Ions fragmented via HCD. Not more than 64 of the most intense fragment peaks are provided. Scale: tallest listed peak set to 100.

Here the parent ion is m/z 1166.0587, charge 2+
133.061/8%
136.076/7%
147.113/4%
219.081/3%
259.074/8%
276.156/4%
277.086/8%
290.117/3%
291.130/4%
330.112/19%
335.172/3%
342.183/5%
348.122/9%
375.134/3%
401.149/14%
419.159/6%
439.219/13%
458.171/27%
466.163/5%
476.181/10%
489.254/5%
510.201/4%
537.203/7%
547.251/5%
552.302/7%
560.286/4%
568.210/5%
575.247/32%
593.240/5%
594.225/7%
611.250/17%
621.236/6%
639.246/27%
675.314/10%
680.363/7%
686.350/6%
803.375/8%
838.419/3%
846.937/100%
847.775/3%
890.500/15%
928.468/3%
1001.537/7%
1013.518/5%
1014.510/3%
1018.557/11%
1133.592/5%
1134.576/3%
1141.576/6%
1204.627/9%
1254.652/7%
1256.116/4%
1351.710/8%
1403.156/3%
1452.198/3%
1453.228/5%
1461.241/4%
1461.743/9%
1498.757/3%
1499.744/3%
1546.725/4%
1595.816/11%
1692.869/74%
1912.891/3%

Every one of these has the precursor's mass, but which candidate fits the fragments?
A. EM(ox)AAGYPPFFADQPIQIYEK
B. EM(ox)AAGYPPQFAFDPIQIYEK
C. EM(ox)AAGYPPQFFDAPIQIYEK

Answer: A, EM(ox)AAGYPPFFADQPIQIYEK. Per candidate, the matched b and y ions number 19 for A, 16 for B and 16 for C.

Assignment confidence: very high
What each peak is: y1 at 147.113; y2 at 276.156; y3 at 439.219; y4 at 552.302; y5 at 680.363; y7 at 890.500; y8 at 1018.557; y9 at 1133.592; y10 at 1204.627; y12 at 1498.757; y13 at 1595.816; y14 at 1692.869; y14(2+) at 846.937; y15(2+) at 928.468; b2 at 277.086; b3 at 348.122; b4 at 419.159; b5 at 476.181; b6 at 639.246; y8-17 at 1001.537; y14-17(2+) at 838.419; b2-18 at 259.074; b3-18 at 330.112; b4-18 at 401.149; b5-18 at 458.171; b6-64 at 575.247; b6-18 at 621.236; a6 at 611.250; M(ox)A internal at 219.081; M(ox)AA internal at 290.117; PPF internal at 342.183; PPFF internal at 489.254; PPFFA internal at 560.286; PPFFAD internal at 675.314; imm(Y) at 136.076